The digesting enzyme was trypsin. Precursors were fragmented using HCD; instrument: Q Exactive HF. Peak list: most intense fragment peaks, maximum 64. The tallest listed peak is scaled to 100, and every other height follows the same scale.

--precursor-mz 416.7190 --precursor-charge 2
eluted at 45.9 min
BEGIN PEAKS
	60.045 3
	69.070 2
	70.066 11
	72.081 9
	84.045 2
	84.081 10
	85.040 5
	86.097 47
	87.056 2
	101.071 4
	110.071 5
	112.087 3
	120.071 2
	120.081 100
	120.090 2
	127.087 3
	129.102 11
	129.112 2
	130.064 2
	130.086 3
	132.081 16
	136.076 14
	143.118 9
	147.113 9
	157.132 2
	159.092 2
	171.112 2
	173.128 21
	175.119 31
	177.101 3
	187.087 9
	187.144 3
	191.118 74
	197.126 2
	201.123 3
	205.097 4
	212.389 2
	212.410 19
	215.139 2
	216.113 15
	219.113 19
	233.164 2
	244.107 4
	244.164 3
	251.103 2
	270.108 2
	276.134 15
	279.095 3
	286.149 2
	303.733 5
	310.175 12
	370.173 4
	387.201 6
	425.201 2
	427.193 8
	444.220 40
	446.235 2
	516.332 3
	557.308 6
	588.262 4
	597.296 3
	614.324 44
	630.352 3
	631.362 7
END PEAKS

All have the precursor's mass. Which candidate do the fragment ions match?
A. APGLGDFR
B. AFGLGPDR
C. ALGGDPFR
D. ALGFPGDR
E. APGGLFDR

B. Matches among the b and y ions: 1 for A, 8 for B, 1 for C, 2 for D and 1 for E.

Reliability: 98%
Peak identities: 120.081 Imm-F, 191.118 a2+, 86.097 Imm-L/I, 614.324 y6+, 444.220 y4+, 175.119 y1+, 219.113 b2+, 276.134 b3+, 70.066 Imm-P, 143.118 internal-GL-CO, 427.193 y4-NH3+, 557.308 y5+, 387.201 y3+, 370.173 y3-NH3+, 205.097 internal-FG, 597.296 y6-NH3+, 112.087 Imm-R-NH3, 177.101 internal-FG-CO, 171.112 internal-GL, 270.108 internal-GPD, 446.235 b5+, 129.112 Imm-R